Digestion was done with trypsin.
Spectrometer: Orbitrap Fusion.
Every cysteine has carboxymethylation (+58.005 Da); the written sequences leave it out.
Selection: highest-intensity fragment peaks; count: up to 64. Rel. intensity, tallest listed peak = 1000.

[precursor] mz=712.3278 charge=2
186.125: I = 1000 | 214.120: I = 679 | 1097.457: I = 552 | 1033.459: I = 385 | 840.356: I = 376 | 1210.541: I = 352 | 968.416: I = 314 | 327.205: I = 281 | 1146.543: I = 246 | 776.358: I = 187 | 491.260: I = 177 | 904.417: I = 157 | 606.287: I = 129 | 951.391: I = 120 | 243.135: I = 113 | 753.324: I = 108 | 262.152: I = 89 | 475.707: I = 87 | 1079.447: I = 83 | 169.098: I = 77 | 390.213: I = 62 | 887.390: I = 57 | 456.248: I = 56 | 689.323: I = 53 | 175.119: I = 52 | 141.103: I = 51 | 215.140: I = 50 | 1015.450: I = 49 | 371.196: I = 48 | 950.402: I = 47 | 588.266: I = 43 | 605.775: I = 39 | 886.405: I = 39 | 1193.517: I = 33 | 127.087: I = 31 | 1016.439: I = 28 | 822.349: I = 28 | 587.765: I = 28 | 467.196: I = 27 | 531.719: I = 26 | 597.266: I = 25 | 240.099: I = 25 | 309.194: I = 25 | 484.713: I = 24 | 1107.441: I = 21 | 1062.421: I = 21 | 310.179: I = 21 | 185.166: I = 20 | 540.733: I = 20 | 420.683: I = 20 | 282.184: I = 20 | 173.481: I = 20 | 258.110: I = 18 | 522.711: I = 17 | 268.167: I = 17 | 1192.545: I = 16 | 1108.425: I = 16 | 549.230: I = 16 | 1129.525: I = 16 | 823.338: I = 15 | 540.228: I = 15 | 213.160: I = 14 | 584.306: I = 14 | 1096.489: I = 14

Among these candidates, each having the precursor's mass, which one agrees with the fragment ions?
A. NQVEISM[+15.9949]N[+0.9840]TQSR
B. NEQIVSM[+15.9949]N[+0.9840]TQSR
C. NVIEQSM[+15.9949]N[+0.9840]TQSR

Which one? C, NVIEQSM[+15.9949]N[+0.9840]TQSR. Compare the matched b and y ions: 9 for A, 9 for B and 18 for C.

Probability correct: 99%
Ions assigned:
186.13	a2+
214.12	b2+
1097.46	y9+
1033.46	y9-CH4SO+
840.36	y7+
1210.54	y10+
968.42	y8+
327.21	b3+
1146.54	y10-CH4SO+
776.36	y7-CH4SO+
491.26	y4+
904.42	y8-CH4SO+
606.29	y5+
951.39	y8-NH3+
243.14	int. IE
753.32	y6+
262.15	y2+
475.71	y8-H2O++
1079.45	y9-H2O+
390.21	y3+
456.25	b4+
689.32	y6-CH4SO+
175.12	y1+
215.14	int. IE-CO
371.20	int. IEQ
950.40	y8-H2O+
605.78	y10++
1193.52	y10-NH3+
1016.44	b9-H2O+
822.35	y7-H2O+
597.27	y10-NH3++
240.10	int. EQ-H2O
309.19	b3-H2O+
484.71	y8++
310.18	b3-NH3+
185.17	int. VI-CO
420.68	y7++
258.11	int. EQ
549.23	y9++
540.23	y9-H2O++
213.16	int. VI
584.31	b5+